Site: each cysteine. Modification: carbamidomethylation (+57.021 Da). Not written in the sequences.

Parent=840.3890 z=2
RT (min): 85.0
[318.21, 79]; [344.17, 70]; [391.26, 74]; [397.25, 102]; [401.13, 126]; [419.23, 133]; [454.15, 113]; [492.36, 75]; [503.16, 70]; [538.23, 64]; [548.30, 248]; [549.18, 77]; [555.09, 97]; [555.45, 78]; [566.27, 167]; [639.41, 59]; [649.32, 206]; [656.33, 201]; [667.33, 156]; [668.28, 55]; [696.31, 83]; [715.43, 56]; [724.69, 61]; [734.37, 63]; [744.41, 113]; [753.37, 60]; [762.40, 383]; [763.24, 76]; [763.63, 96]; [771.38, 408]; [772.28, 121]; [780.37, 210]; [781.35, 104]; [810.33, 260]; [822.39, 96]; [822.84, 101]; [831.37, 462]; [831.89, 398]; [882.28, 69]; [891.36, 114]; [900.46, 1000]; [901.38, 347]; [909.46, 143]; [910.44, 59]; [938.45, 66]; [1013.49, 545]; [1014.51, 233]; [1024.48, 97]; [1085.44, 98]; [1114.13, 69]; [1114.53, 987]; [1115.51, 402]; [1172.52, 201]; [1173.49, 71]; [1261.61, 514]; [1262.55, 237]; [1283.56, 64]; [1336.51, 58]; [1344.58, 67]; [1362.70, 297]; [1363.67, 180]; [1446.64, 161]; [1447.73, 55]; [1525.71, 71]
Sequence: GPYTFTIEDTTGYSK
Certainty: 99%
Alternative assignments: n/a
PTMs: none
Formula: C76H110N16O27
Explained intensity: 80%
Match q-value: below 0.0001
Taxon: Prymnesium parvum
Measured neutral mass: 1678.763 Da
Stretches of unproven order: G1-P2, S14-K15
Ion assignments:
318.21: b3
391.26: a4
397.25: y3
401.13: b4-H2O
419.23: b4
454.15: y4
548.30: b5-H2O
549.18: b5-H2O M+1
555.45: y5
566.27: b5
649.32: b6-H2O
656.33: y6
667.33: b6
668.28: b6 M+1
753.37: y7-H2O
762.40: b7-H2O
763.24: b7-H2O M+1
771.38: y7
772.28: y7 M+1
780.37: b7
781.35: b7 M+1
831.37: prec-H2O++
882.28: y8-H2O
891.36: b8-H2O
900.46: y8
901.38: y8 M+1
909.46: b8
910.44: b8 M+1
1013.49: y9
1014.51: y9 M+1
1024.48: b9
1114.53: y10
1115.51: y10 M+1
1261.61: y11
1262.55: y11 M+1
1283.56: b12
1344.58: y12-H2O
1362.70: y12
1363.67: y12 M+1
1446.64: b13
1447.73: b13 M+1
1525.71: y13

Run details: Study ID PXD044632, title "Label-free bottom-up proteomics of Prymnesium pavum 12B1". Sample species: Prymnesium parvum. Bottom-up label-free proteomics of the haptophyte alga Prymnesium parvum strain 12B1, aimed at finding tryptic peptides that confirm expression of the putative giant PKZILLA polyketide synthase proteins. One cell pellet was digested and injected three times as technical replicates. Recorded for this sample: strain: 12B1; material: lyophilized cell pellet; extract: tryptic peptides (urea/SDS lysate). Peptides were generated by digestion with trypsin. MS instrument: Orbitrap Fusion | fragmentation: CID. Fragment m/z values are accurate only to about 0.5.